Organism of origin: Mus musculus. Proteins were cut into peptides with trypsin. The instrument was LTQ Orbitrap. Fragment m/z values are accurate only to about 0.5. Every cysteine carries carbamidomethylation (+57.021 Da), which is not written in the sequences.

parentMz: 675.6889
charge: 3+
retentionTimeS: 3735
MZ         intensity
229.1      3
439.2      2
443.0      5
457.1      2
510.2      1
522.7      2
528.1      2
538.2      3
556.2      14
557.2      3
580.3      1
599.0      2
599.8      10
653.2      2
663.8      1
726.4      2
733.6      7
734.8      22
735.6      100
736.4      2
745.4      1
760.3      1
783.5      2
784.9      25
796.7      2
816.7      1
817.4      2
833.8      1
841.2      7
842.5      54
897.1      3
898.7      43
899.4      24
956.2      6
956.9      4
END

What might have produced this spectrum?
LDIDVPNVDVQGPELHMK(+6.02)
Match probability: 0.99

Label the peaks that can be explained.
[(735.6, "y13++"), (842.5, "y15++"), (898.7, "y16++"), (784.9, "y14++"), (556.2, "b5"), (599.8, "y16+++"), (956.9, "y17++"), (538.2, "b5-H2O"), (557.2, "b5 M+1"), (229.1, "b2"), (457.1, "b4"), (817.4, "y7"), (522.7, "y9++")]

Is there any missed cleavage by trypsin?
The peptide contains none.

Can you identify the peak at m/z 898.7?
m/z 898.7 is y16++: the last 16 residues (IDVPNVDVQGPELHMK), charge 2+.

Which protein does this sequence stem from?
AHNAK nucleoprotein (Ahnak, E9Q616), residues 858 to 875.